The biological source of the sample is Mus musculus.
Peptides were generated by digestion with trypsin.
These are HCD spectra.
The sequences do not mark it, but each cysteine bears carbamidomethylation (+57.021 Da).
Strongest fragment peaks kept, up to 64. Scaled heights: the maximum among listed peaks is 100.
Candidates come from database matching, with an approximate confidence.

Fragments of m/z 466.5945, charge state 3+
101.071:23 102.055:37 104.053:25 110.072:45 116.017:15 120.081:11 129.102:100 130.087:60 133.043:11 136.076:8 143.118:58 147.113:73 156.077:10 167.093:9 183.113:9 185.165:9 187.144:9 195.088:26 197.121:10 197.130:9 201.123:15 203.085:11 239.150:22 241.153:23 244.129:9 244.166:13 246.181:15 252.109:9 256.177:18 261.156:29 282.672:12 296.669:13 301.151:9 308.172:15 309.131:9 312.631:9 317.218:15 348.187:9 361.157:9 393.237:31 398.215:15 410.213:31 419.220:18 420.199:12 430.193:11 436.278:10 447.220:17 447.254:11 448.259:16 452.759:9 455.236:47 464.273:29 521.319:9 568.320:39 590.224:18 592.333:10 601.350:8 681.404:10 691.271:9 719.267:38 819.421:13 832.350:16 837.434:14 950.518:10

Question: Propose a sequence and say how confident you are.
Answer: VRHAQSGTIMAVK
Probability correct: 99%

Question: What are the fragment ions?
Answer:
- 129.102: y1-H2O
- 147.113: y1
- 130.087: y1-NH3
- 110.072: imm H
- 393.237: b3
- 410.213: b8-H2O++
- 464.273: b4
- 104.053: imm M
- 101.071: imm Q
- 239.150: b2-NH3
- 419.220: b8++
- 256.177: b2
- 448.259: y4
- 317.218: y3
- 246.181: y2
- 837.434: b8
- 819.421: b8-H2O
- 296.669: b5++
- 120.081: b2-NH3++
- 436.278: a4
- 592.333: b5
- 197.121: b3++
- 950.518: b9
Likely also present: KGDECELLGHNK [z=3] - y2 261.156, b3 301.151, y3 398.215, b4 430.193, y4 455.236, y5 568.320, b5 590.224, y6 681.404, b6 719.267, b7 832.350